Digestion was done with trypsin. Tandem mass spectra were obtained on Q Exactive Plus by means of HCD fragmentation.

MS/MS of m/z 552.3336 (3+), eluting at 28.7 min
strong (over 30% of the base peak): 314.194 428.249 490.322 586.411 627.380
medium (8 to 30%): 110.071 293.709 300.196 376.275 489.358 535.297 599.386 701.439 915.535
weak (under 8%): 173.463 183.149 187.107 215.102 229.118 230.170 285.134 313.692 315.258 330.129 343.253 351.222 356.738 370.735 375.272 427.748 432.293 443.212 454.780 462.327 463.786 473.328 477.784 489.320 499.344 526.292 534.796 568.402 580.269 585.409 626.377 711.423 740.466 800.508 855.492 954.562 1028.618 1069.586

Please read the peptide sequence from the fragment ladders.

The precursor appears at m/z 552.3336 with charge 3+; its neutral mass is 1653.979 Da.

y series (read from the C-terminus; start 19.018, water plus a proton):
y1 376.275: +357.257 = K(+229.16)
y2 489.358: +113.083 = L/I
y3 586.411: +97.053 = P
y4 701.439: +115.028 = D
y5 800.508: +99.069 = V
y6 915.535: +115.027 = D
y7 1028.618: +113.083 = L/I
Mass difference, last y ion to MH+: 626.37 = an unassigned stretch

b-ion series, N-terminus onward, starting at 1.007 (a proton):
b1 343.253: +342.246 = L/I with the terminal +229.16
b2 490.322: +147.069 = F
b3 627.380: +137.058 = H
b4 740.466: +113.086 = L/I
b5 855.492: +115.026 = D
b6 954.562: +99.070 = V
b7 1069.586: +115.024 = D
MH+ less water exceeds the last b ion by 567.39, corresponding to an unassigned stretch

With a calculated mass of 1653.986 Da, (+229.16)-IFHIDVDPLK(+229.16) is the matched peptide. The ladders do not distinguish L from I.

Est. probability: 99%
Interpreted peaks: 376.275 = y1, 489.358 = y2, 586.411 = y3, 293.709 = y3++, 701.439 = y4, 351.222 = y4++, 800.508 = y5, 915.535 = y6, 1028.618 = y7, 343.253 = b1, 490.322 = b2, 627.380 = b3, 314.194 = b3++, 740.466 = b4, 370.735 = b4++, 855.492 = b5, 428.249 = b5++, 954.562 = b6, 477.784 = b6++, 1069.586 = b7, 535.297 = b7++, 568.402 = y3-H2O, 526.292 = b7-H2O++, 315.258 = a1, 462.327 = a2, 599.386 = a3, 187.107 = internal DV-CO, 215.102 = internal DV, 229.118 = internal ID, 285.134 = internal FH, 330.129 = internal DVD, 443.212 = internal IDVD, 110.071 = immonium H, 230.170 = whole tag